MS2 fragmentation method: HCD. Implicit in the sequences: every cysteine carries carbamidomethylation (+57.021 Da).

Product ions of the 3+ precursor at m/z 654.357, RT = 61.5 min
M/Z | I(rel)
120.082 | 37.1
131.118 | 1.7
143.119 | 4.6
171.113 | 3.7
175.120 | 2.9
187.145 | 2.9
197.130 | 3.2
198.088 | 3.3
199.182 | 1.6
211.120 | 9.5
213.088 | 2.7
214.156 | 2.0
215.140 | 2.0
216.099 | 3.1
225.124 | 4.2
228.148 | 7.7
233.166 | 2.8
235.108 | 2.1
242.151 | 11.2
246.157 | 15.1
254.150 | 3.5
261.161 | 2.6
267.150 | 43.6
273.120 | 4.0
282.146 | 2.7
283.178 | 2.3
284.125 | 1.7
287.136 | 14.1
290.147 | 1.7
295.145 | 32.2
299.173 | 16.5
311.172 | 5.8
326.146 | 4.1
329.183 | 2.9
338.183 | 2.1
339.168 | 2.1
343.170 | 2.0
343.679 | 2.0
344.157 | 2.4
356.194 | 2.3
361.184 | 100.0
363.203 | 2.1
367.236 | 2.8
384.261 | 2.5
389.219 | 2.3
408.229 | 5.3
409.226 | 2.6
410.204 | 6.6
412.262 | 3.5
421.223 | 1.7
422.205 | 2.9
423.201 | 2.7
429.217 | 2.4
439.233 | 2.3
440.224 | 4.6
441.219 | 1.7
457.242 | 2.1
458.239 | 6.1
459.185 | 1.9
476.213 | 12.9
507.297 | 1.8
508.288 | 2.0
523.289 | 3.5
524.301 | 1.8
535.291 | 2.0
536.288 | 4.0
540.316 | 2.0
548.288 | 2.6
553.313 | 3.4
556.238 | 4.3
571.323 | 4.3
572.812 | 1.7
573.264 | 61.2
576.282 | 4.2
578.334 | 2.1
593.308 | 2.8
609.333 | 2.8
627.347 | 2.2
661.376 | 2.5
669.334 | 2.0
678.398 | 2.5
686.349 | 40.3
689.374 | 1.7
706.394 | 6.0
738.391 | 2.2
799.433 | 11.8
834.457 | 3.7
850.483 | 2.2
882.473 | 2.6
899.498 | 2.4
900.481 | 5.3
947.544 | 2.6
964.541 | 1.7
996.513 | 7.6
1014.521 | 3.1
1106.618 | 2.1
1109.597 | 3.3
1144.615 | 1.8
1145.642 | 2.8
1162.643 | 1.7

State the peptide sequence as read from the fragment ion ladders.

Precursor record: m/z 654.357 | charge 3+ | neutral mass 1960.049 Da.

With water plus a proton (19.018) as the starting point, the y ladder from the C-terminus reads:
y2 290.147: +271.129 = a gap that may be D + R (this step gives no order)
y3 361.184: +71.037 = A
y4 476.213: +115.029 = D
y5 573.264: +97.051 = P
y6 686.349: +113.085 = L/I
y7 799.433: +113.084 = L/I
y8 900.481: +101.048 = T
y9 1014.521: +114.040 = N
Gap between the last y ion and the whole peptide (MH+): 946.54 = a stretch of undetermined residues

Start at 1.007 (a proton) and follow the b series from the N-terminus:
b2 295.145: +294.138 = maybe F + F
b3 408.229: +113.084 = L/I
b4 536.288: +128.059 = Q
b5 593.308: +57.020 = G
b6 706.394: +113.086 = L/I
b7 834.457: +128.063 = Q
b8 947.544: +113.087 = L/I

That gives [294.138]LQGLQLNTLLPDA[271.129]; these steps do not settle the rest. Each L may be isoleucine.

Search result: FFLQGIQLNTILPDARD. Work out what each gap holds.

FF weighs 294.137, for the gap of 294.138.
RD weighs 271.128, for the gap of 271.129.
Its calculated mass is 1960.042 Da, and the precursor gives 1960.049.

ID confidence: secure
Fragment assignments: 290.147 y2 | 361.184 y3 | 476.213 y4 | 573.264 y5 | 287.136 y5²⁺ | 686.349 y6 | 343.679 y6²⁺ | 799.433 y7 | 900.481 y8 | 1014.521 y9 | 295.145 b2 | 408.229 b3 | 536.288 b4 | 593.308 b5 | 706.394 b6 | 834.457 b7 | 947.544 b8 | 273.120 y2-NH3 | 343.170 y3-H2O | 344.157 y3-NH3 | 459.185 y4-NH3 | 556.238 y5-NH3 | 882.473 y8-H2O | 996.513 y9-H2O | 1109.597 y10-H2O | 576.282 b5-NH3 | 689.374 b6-NH3 | 1144.615 b10-H2O | 267.150 a2 | 678.398 a6 | 143.119 GI-CO internal | 171.113 GI internal | 187.145 TI-CO internal | 197.130 TI-H2O internal | 198.088 NT-H2O internal | 213.088 PD internal | 214.156 LQ-CO internal | 215.140 TI internal | 216.099 NT internal | 228.148 AR internal | 233.166 FL-CO internal | 242.151 LQ internal | 261.161 FL internal | 284.125 PDA internal | 299.173 LQG internal | 311.172 LNT-H2O internal | 329.183 LNT internal | 356.194 QLN internal | 389.219 FLQ internal | 440.224 PDAR internal | 457.242 QLNT internal | 120.082 Imm-F